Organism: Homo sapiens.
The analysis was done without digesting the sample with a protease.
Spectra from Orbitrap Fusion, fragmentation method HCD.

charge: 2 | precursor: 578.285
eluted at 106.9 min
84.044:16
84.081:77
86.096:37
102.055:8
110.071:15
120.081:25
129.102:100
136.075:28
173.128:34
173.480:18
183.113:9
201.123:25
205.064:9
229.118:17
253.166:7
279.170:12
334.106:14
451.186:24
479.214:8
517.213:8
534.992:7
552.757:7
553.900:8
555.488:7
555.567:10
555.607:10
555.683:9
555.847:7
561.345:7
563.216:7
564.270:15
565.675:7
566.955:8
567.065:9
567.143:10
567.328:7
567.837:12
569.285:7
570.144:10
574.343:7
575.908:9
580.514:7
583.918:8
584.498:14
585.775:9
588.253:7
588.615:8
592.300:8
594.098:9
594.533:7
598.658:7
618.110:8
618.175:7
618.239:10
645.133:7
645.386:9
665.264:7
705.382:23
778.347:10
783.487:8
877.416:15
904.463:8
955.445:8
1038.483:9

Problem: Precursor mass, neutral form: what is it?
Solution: 1154.555 Da = 2 × (m/z − 1.00728).

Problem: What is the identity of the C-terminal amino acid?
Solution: That is valine (V).

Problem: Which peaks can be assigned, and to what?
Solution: y4 = 451.186, y5 +L = 564.270, y8 +YDL = 955.445, b2 +SL = 201.123, b4 +YD = 479.214, b5 +L = 592.300, b6 +L = 705.382, b9 +GM(ox)E = 1038.483, y2-H2O = 229.118, b2-H2O = 183.113, a2 = 173.128, p-H2O++ = 569.285, internal-GM(ox)E = 334.106, imm. E-H2O = 84.044, imm. L/I = 86.096, imm. E = 102.055, imm. Y = 136.075

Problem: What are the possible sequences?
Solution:
  SLYDLLGM(ox)EV (confidence 99%)